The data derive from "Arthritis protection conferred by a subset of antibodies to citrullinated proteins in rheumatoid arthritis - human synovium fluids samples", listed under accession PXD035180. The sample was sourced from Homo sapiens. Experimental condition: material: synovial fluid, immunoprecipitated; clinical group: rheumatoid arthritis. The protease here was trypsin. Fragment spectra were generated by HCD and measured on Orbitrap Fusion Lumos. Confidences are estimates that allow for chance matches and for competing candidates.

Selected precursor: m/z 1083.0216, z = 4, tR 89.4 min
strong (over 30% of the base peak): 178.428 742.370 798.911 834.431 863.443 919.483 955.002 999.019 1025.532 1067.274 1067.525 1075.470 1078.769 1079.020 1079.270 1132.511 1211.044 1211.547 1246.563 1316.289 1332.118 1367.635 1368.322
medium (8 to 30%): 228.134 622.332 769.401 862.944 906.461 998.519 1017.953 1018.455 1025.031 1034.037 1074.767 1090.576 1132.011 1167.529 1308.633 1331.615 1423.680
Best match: VQGVEFSHRLNTDIAGLASAIDM[Oxidation]STNYNSDSLHFSNVFR
Match probability: 90%
Other contenders: none
Modified residues: oxidation on M23
Calculated monoisotopic mass: 4328.0556 Da
Explained intensity: 78%
Bonds covered: 15 of 38
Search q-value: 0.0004
Protein match: Apolipoprotein B-100 (APOB, P04114)
Residues: 1859-1897
Stretches of unproven order: V1-Q2, G3-D13, M23-N28, S29-L32, S35-R39
Matched peaks:
- prec-NH3++++ M+2, 1079.270
- prec-NH3++++ M+1, 1079.020
- y21++ M+1, 1211.547
- b17++, 919.483
- prec-NH3++++, 1078.769
- b18++, 955.002
- y24++ M+1, 1332.118
- y21++, 1211.044
- y19++ M+1, 1132.511
- b15++, 834.431
- b13++, 742.370
- b16++ M+1, 863.443
- b20-NH3++, 1025.532
- y22++, 1246.563
- b14++, 798.911
- b19++ M+1, 999.019
- y18++, 1075.470
- b16++, 862.944
- y19++, 1132.011
- b21++, 1090.576
- y17++ M+1, 1018.455
- y7+, 906.461
- y26++, 1423.680
- b2+, 228.134
- b20++, 1034.037
- b20-H2O++, 1025.031
- y20++, 1167.529
- y24++, 1331.615
- b19++, 998.519
- y6+, 769.401
- y11+, 1308.633
- y17++, 1017.953
- y5+, 622.332